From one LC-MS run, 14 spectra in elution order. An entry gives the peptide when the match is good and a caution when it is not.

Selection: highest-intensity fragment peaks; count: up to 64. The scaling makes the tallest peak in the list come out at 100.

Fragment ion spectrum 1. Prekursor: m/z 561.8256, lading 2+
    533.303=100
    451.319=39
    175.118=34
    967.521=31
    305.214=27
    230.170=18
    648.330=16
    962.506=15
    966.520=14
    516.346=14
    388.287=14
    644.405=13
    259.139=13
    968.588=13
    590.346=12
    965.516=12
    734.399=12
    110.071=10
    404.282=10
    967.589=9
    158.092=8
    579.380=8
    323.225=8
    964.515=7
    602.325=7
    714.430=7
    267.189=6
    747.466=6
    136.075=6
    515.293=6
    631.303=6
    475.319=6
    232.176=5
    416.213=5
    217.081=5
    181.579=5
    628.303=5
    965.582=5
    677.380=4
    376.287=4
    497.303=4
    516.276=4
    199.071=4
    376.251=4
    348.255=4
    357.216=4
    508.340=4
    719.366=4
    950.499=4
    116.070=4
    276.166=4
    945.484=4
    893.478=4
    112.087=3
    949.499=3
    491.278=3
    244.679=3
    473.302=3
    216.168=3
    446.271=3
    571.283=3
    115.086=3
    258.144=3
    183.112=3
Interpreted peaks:
533.303	y5
175.118	y1
305.214	tag ion
648.330	y6
259.139	y2-NH3
590.346	b3
734.399	b5
404.282	b1
158.092	y1-NH3
515.293	y5-H2O
631.303	y6-NH3
475.319	b2
677.380	b4
376.287	a1
516.276	y5-NH3
719.366	y7
276.166	y2
112.087	immonium R-NH3
446.271	y4
258.144	internal SGI
Proposed peptides:
#1 [TMTpro]-VAN[Deamidated]SGITR: 99%
Formula: C41[13C]7H84N12[15N]2O16; Theoretical neutral mass: 1121.6365 Da; Error: +0.1 ppm; Matched intensity: 44%; Neutral mass: 1121.637 Da

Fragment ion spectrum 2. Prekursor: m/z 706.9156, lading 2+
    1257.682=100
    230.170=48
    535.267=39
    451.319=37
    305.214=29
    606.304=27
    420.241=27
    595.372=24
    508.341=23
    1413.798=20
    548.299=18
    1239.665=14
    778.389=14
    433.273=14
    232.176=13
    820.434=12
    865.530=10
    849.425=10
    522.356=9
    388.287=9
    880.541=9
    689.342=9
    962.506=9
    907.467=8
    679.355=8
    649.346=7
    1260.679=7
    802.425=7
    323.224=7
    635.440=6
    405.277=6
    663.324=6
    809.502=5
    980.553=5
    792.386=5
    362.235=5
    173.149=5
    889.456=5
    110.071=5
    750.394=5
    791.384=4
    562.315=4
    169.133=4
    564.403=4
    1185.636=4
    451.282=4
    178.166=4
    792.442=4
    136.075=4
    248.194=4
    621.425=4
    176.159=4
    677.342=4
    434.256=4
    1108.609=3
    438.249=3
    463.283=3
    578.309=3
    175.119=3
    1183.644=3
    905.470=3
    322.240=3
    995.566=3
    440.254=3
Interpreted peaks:
451.319	y1
305.214	tag ion
548.299	b2
778.389	b4
433.273	b1
865.530	y5
522.356	y2
962.506	b6
649.346	b3
635.440	y3
405.277	a1
980.553	y6
750.394	a4
Proposed peptides:
#1 [TMTpro]-QN[Deamidated]TELAK[TMTpro]: 99%
Formula: C49[13C]14H107N11[15N]4O20; Theoretical neutral mass: 1411.8168 Da; Error: -0.1 ppm; Matched intensity: 23%; Neutral mass: 1411.817 Da

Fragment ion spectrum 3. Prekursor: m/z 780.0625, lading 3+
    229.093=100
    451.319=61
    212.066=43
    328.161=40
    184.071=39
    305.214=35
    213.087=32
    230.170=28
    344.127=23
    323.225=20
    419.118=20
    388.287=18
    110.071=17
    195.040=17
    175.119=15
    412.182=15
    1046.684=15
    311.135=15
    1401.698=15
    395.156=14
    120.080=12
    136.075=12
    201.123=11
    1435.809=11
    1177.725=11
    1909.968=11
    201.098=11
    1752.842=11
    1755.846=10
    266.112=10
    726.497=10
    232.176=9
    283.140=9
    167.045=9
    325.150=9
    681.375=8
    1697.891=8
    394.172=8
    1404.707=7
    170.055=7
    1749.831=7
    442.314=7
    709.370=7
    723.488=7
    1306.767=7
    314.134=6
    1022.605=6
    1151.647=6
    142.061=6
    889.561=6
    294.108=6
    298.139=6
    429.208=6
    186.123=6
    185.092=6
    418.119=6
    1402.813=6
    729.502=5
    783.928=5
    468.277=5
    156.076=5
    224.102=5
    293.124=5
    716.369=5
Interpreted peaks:
229.093	b2
451.319	y1
212.066	b2-NH3
328.161	b3
305.214	tag ion
213.087	internal PD
344.127	internal PDM
412.182	b4-NH3
1046.684	y3
311.135	b3-NH3
136.075	immonium Y
201.123	internal VT
1435.809	y6
1177.725	y4
1909.968	y10
201.098	a2
1697.891	y8
442.314	y2(2+)
1306.767	y5
314.134	internal TPD
429.208	b4
185.092	internal PD-CO
783.928	y7(2+)
Proposed peptides:
#1 NNVTPDMMEEMYK[TMTpro]K[TMTpro]: 99%
Formula: C88[13C]14H166N20[15N]4O31S3; Theoretical neutral mass: 2337.1664 Da; Error: -0.3 ppm; Matched intensity: 53%; Neutral mass: 2337.166 Da

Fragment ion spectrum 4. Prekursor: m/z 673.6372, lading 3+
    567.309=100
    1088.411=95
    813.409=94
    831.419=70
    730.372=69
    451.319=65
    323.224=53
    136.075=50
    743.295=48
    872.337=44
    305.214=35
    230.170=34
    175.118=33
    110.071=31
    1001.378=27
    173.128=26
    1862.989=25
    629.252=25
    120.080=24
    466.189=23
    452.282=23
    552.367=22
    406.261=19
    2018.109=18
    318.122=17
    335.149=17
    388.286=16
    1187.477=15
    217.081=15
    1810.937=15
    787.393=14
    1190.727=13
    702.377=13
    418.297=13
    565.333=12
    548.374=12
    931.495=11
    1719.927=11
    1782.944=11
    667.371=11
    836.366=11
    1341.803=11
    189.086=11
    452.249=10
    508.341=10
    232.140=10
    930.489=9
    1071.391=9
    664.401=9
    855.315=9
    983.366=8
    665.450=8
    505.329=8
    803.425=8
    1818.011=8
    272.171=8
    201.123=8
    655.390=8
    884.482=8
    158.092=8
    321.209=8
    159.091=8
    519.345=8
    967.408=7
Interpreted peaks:
567.309	b2
1088.411	y8
813.409	b4-H2O
831.419	b4
730.372	b3
136.075	immonium Y
743.295	y5
872.337	y6
305.214	tag ion
175.118	y1
1001.378	y7
173.128	internal TV-CO
629.252	y4
120.080	immonium F
466.189	y3
452.282	b1
318.122	y2-NH3
335.149	y2
1187.477	y9
217.081	internal SE
702.377	a3
931.495	b5 isotope
189.086	internal SE-CO
930.489	b5
1071.391	y8-NH3
855.315	y6-NH3
983.366	y7-H2O
803.425	a4
201.123	internal TV
158.092	y1-NH3
Proposed peptides:
#1 [TMTpro]-FDYTVSEENYMC[Carbamidomethyl]R selected as M+1: 99%
Formula: C81[13C]7H129N19[15N]2O29S2; Theoretical neutral mass: 2016.8882 Da; Matched intensity: 64%; Neutral mass: 2017.890 Da (M+1 peak)

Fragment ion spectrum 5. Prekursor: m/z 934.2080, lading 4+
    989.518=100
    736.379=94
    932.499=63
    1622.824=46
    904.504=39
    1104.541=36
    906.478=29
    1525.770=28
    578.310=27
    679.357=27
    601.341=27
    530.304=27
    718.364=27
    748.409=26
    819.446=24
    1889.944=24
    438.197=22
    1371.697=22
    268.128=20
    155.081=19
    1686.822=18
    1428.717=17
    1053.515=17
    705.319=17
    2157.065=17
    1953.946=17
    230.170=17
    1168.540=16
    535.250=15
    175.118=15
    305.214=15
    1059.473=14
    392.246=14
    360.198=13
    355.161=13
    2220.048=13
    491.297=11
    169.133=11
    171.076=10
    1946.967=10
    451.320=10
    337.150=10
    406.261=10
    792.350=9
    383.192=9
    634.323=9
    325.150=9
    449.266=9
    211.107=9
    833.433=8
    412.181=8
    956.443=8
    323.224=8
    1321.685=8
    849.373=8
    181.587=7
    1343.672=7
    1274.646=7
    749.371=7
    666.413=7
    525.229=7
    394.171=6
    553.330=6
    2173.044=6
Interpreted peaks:
989.518	b8
736.379	b5
932.499	b7
904.504	a7
1104.541	y11-CH4SO
906.478	y9
578.310	b3
679.357	b4
601.341	y6
530.304	y5
718.364	b5-H2O
748.409	y7
819.446	y8
1889.944	y20-CH4SO
438.197	internal PGP[Oxidation]P[Oxidation]G
268.128	internal GP[Oxidation]P
155.081	internal GP
1053.515	y10
1953.946	y20
1168.540	y11
535.250	internal PGP[Oxidation]P[Oxidation]GP
175.118	y1
305.214	tag ion
392.246	b1
360.198	y3
355.161	internal P[Oxidation]PGS
2220.048	y23-NH3
171.076	internal GP[Oxidation]
1946.967	y21-CH4SO
325.150	internal GP[Oxidation]PG
449.266	b2
211.107	internal P[Oxidation]P
833.433	b6
1343.672	b12
1274.646	y13-CH4SO
Proposed peptides:
#1 [TMTpro]-SGETGPVGP[Oxidation]PGSPGP[Oxidation]P[Oxidation]GPPGPPGP[Oxidation]GIDM[Oxidation]SAFAGLGQR: 20%
#2 [TMTpro]-SGETGPVGP[Oxidation]PGSPGPP[Oxidation]GP[Oxidation]PGPPGP[Oxidation]GIDM[Oxidation]SAFAGLGQR: 15%
#3 [TMTpro]-SGETGPVGPP[Oxidation]GSPGP[Oxidation]P[Oxidation]GP[Oxidation]PGPPGPGIDM[Oxidation]SAFAGLGQR: 10%
#4 [TMTpro]-SGETGPVGP[Oxidation]PGSPGP[Oxidation]P[Oxidation]GPP[Oxidation]GPPGPGIDM[Oxidation]SAFAGLGQR: 10%
#5 other: 45%
Too few site-determining ions to place the modification firmly.
Neutral mass: 3732.803 Da

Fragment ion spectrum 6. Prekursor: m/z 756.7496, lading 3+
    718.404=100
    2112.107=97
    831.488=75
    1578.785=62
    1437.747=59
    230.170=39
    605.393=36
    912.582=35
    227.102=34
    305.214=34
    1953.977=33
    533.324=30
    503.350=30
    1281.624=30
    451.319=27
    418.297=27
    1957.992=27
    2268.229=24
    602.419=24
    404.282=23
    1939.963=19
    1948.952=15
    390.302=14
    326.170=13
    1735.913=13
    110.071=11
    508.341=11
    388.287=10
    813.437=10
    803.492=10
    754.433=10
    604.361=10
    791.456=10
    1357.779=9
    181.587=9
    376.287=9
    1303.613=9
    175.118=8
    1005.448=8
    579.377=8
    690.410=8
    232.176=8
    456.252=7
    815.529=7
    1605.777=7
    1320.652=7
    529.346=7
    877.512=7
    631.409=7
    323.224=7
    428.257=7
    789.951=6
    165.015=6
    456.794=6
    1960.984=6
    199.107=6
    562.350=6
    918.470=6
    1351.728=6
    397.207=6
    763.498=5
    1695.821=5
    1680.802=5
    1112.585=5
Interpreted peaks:
718.404	b4
831.488	b5
1437.747	y11
305.214	tag ion
533.324	b2
451.319	y1
418.297	b1
2268.229	parent
390.302	a1
326.170	internal PEV
1735.913	y14
508.341	y2
803.492	a5
604.361	b3
791.456	y5
690.410	a4
397.207	internal PEVA
1112.585	y8
Proposed peptides:
#1 [TMTpro]-LDANIPEVAVEGPEGK[TMTpro] with a sodium ion in place of a proton (+21.982 Da) (unlocalised): 85%
#2 [TMTpro]-LDANIPEVAVEGEPGK[TMTpro], carrying a sodium ion in place of a proton (+21.982 Da) at an undetermined site: 5%
Two adjacent residues could be the other way round.
Neutral mass: 2267.227 Da

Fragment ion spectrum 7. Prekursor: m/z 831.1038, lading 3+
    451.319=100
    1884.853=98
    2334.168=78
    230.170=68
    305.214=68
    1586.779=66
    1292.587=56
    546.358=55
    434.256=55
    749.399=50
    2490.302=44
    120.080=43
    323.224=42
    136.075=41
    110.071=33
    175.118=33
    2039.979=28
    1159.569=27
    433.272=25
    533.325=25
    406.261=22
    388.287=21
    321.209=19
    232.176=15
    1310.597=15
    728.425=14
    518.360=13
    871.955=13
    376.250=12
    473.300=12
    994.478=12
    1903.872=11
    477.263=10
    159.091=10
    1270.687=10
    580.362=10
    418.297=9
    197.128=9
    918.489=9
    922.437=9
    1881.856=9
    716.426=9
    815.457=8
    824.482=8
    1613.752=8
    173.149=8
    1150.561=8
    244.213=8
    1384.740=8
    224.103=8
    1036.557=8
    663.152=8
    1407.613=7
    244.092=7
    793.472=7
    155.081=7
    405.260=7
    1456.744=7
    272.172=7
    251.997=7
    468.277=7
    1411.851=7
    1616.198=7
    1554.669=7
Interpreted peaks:
451.319	y1
305.214	tag ion
434.256	b1
749.399	b4
533.325	b2
406.261	a1
871.955	y13(2+)
994.478	b6
1270.687	y9
815.457	y5
1384.740	y10
244.092	internal EGG
Proposed peptides:
#1 [TMTpro]-EVTDMNLNVINEGGIDK[TMTpro] with a sodium ion in place of a proton (+21.982 Da); the site is not settled: 90%
Neutral mass: 2490.290 Da

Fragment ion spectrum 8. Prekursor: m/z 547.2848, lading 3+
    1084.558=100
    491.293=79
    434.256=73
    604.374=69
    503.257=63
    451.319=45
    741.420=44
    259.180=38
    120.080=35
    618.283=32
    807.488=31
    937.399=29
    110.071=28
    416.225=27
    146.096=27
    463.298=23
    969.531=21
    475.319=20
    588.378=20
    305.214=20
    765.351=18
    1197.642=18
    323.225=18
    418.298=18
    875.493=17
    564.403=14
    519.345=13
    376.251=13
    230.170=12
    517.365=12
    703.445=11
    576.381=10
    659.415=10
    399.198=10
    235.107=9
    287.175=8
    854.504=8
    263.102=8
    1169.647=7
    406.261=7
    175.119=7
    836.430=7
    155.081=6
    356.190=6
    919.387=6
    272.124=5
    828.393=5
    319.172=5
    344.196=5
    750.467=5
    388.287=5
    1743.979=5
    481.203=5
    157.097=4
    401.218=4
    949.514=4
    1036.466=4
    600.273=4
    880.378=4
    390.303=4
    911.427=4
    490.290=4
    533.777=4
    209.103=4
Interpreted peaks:
491.293	b1
604.374	b2
503.257	y5
120.080	immonium F
618.283	y6
937.399	y9
416.225	y4
463.298	a1
305.214	tag ion
765.351	y7
875.493	b5
703.445	b3
576.381	a2
399.198	y4-NH3
175.119	y1
919.387	y9-H2O
272.124	internal VGD
319.172	y3
1036.466	y10
600.273	y6-H2O
880.378	y8
Proposed peptides:
#1 [TMTpro]-WIVGDFDSPSGR: 99%
Formula: C68[13C]7H111N17[15N]2O22; Theoretical neutral mass: 1638.8327 Da; Error: -0.1 ppm; Matched intensity: 41%; Neutral mass: 1638.833 Da

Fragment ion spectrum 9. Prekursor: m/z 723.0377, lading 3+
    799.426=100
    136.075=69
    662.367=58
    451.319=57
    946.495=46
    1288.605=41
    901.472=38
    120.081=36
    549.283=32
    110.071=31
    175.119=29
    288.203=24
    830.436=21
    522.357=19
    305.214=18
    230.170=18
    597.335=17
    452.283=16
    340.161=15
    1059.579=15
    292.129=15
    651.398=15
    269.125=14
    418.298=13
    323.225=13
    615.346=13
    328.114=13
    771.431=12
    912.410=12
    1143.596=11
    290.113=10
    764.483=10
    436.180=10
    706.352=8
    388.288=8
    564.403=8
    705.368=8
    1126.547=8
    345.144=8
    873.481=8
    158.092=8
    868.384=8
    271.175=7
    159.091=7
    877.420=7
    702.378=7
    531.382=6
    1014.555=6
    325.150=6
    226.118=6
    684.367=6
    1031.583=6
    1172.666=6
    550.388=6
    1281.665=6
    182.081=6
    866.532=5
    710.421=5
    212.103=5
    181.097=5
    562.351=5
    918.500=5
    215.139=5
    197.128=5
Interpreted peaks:
136.075	immonium Y
901.472	b5
120.081	immonium F
830.436	b4
305.214	tag ion
597.335	b2-H2O
452.283	b1
340.161	internal PGNA
269.125	internal NPG
615.346	b2
1143.596	b7
345.144	y2
873.481	a5
702.378	b3
1014.555	b6
684.367	b3-H2O
182.081	y1
Proposed peptides:
#1 [TMTpro]-FYSQAIELNPGNAIYY: 99%
Formula: C96[13C]7H148N20[15N]2O29; Theoretical neutral mass: 2166.0958 Da; Error: -2.1 ppm; Matched intensity: 29%; Neutral mass: 2166.091 Da

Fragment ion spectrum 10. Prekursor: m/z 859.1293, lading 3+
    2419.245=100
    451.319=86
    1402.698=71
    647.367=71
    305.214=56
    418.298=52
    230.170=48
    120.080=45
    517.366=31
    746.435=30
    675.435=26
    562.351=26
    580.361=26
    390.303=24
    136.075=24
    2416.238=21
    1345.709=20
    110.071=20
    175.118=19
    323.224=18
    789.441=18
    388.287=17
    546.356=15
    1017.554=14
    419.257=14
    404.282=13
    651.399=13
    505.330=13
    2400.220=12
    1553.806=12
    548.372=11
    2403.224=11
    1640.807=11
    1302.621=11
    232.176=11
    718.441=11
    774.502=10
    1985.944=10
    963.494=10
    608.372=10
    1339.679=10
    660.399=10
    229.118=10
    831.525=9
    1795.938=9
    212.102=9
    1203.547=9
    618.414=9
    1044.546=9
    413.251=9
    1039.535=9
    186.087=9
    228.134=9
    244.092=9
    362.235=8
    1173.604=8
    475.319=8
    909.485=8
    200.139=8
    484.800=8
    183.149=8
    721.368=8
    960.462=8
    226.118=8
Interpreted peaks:
451.319	y1
305.214	tag ion
418.298	b1
562.351	y2-H2O
580.361	y2
390.303	a1
789.441	b4
546.356	b2
651.399	y3
1553.806	b11
1339.679	b9
660.399	b3
1795.938	b13
1039.535	b6
909.485	y5
Proposed peptides:
#1 [TMTpro]-LQNELDNVSTLLEEAEK[TMTpro] with a sodium ion in place of a proton (+21.982 Da); the site is not settled: 90%
Neutral mass: 2574.366 Da

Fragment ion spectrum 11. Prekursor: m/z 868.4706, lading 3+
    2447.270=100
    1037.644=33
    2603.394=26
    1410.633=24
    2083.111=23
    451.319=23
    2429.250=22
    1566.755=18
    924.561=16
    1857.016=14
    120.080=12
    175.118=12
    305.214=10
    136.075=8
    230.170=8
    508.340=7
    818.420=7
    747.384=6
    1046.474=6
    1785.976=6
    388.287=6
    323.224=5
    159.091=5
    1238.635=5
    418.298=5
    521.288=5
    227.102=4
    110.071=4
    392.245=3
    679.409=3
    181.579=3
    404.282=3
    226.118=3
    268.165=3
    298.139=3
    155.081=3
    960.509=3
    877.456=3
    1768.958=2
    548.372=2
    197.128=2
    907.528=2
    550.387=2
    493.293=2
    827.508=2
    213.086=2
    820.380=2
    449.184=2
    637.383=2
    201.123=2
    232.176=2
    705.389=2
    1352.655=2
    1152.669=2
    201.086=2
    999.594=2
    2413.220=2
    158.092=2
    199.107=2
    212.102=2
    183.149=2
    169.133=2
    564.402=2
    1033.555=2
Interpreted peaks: nothing assigned
Proposed peptides: unknown
Neutral mass: 2602.390 Da

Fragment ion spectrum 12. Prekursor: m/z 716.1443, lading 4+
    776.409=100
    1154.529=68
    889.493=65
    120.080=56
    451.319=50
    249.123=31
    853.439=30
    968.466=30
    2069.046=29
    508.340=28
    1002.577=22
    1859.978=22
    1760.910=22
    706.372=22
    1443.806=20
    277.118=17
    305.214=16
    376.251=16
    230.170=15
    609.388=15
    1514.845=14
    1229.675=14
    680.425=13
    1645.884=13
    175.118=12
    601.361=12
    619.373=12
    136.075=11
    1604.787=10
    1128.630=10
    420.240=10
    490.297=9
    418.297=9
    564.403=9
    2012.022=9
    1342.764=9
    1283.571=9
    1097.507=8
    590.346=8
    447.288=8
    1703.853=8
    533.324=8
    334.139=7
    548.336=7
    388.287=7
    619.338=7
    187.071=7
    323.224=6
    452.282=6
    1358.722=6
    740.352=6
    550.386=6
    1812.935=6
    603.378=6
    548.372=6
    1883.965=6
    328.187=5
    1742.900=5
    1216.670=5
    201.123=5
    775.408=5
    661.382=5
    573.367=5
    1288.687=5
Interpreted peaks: nothing assigned
Proposed peptides: none found
Neutral mass: 2860.548 Da

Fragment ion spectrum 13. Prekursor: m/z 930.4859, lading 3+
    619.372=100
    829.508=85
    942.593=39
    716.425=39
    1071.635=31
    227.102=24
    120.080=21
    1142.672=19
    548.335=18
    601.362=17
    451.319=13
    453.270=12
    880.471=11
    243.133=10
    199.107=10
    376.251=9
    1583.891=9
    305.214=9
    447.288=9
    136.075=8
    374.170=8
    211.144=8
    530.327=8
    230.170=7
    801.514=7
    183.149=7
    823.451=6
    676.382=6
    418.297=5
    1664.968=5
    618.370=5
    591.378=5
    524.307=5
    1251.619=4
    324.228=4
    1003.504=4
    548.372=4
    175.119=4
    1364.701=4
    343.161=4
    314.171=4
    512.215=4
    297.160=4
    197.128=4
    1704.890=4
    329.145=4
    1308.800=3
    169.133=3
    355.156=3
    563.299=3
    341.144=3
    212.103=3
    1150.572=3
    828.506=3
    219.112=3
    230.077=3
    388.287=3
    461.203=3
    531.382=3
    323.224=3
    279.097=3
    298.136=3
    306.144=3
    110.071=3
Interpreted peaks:
120.080	immonium F
880.471	b5
305.214	tag ion
823.451	b4
676.382	b3
1251.619	y11
1003.504	y9
175.119	y1
1364.701	y12
563.299	b2
1150.572	y10
Proposed peptides:
#1 [TMTpro]-EEIFGPVM[Oxidation]SILTFGTEAEVLER selected as M+2: 75%
#2 [TMTpro]-EEIFGP[Oxidation]VMSILTFGTEAEVLER selected as M+2: 10%
Too few site-determining ions to place the modification firmly.
Neutral mass: 2788.436 Da (M+2 peak)

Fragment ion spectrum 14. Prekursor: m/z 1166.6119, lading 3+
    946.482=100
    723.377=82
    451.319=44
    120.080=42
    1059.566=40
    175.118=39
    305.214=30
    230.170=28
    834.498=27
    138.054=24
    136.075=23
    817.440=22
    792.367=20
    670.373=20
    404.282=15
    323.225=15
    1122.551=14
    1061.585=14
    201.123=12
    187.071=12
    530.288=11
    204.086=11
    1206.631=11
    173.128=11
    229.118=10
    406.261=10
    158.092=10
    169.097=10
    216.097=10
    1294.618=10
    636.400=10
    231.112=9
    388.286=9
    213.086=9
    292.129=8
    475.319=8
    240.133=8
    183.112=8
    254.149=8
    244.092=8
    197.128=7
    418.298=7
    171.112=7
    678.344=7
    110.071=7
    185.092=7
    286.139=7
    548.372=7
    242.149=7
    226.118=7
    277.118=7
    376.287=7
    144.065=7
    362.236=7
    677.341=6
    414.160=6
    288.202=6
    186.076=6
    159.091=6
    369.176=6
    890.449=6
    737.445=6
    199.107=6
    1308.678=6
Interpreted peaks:
946.482	b5
451.319	y1
120.080	immonium F
1059.566	b6
305.214	tag ion
834.498	y5
136.075	immonium Y
817.440	b4
670.373	b3
530.288	y7-H2O(2+)
1206.631	b7
406.261	b1
636.400	y3
286.139	internal GEV
737.445	y4
Proposed peptides:
#1 [TMTpro]-TTYFEIFTAGAGMGEVEVVIQDPTGQK[TMTpro] selected as M+1: 90%
Formula: C145[13C]14H248N32[15N]4O49S; Theoretical neutral mass: 3495.8093 Da; Matched intensity: 41%; Neutral mass: 3496.814 Da (M+1 peak)

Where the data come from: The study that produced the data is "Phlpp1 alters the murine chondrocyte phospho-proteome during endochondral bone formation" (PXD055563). The specimen is from Mus musculus. Sample conditions: material: chondrocytes; extract: total protein (unenriched); fraction: 09. Protease used: trypsin. The measurements were made on Orbitrap Fusion Lumos.